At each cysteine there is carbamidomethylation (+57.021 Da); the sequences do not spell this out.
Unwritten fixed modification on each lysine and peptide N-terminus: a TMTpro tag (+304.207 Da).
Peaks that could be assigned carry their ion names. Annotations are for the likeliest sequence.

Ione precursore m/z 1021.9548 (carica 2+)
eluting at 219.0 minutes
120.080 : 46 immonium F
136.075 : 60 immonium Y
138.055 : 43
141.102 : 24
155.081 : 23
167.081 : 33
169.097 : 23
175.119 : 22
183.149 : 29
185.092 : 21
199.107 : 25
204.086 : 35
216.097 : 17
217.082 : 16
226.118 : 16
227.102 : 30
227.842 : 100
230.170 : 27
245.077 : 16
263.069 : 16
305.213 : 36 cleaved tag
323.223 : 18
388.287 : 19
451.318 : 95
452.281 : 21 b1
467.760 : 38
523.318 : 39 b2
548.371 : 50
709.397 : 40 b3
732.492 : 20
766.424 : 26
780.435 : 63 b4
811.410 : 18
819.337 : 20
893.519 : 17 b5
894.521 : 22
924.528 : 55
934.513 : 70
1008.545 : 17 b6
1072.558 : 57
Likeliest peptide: FAWAIDM(ox)ADEDYEF
Match confidence: 90%
Modified residues: oxidation on M7; Molecular formula: C88[13C]7H128N16[15N]2O30S; Calculated mass: 2041.8940 Da; Mass error: +0.5 ppm; Bonds covered: 6 of 13; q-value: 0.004; Protein match: DNA topoisomerase 1 (TOP1, P11387); Location: 752-765; Taxon: Homo sapiens; Observed mass: 2041.895 Da; Order not shown by the fragments: M7-F14

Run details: Derived from Homo sapiens. Sample details: method: TMTpro 18-plex, Orbitrap HCD MS2. Protease used: trypsin. Precursors were fragmented using HCD.